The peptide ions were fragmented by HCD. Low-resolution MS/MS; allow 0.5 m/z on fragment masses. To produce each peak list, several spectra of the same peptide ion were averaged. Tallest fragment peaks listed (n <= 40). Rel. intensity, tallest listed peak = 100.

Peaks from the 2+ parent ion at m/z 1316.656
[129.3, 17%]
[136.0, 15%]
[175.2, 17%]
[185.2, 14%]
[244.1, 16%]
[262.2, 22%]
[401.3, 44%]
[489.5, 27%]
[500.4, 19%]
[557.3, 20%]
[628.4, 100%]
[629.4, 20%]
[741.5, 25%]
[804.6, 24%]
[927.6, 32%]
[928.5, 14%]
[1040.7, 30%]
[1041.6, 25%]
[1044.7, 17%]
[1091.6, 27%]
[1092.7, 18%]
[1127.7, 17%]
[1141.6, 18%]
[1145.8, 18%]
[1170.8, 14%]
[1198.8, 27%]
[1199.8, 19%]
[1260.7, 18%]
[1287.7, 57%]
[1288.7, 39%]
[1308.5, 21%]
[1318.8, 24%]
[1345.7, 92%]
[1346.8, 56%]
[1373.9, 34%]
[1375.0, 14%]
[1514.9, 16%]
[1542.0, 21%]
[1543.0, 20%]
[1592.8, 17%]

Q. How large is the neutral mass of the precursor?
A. A neutral mass of 2631.297 Da follows from (m/z − 1.00728) × 2.

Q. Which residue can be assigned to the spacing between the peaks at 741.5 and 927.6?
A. Here the gap is 186.1, a match for tryptophan (W) with its residue mass of 186.1.

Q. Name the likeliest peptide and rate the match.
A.
* RNLEDLWLSAFPVGTEWENIDK - 99%

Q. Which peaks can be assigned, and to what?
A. 628.4: b5; 1345.7: b11; 1287.7: y11; 1346.8: b11 M+1; 1288.7: y11 M+1; 927.6: b7; 1040.7: b8; 1198.8: b10; 489.5: y4; 1091.6: y9; 741.5: b6; 1041.6: b8 M+1; 804.6: y6; 262.2: y2; 1542.0: b13; 1543.0: b13 M+1; 629.4: b5 M+1; 1199.8: b10 M+1; 1092.7: y9 M+1; 1592.8: y14; 129.3: a1 or y1-18; 1127.7: b9; 928.5: b7 M+1; 1170.8: a10

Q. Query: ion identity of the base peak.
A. You are looking at b5 at m/z 628.4, which corresponds to the first 5 residues (RNLED), charge 1+.

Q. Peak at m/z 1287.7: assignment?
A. That's y11 at m/z 1287.7, in other words the last 11 residues (PVGTEWENIDK), charge 1+.

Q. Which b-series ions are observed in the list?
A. b5, b6, b7, b8, b9, b10, b11 and b13.

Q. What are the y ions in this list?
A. y2, y4, y6, y9, y11 and y14.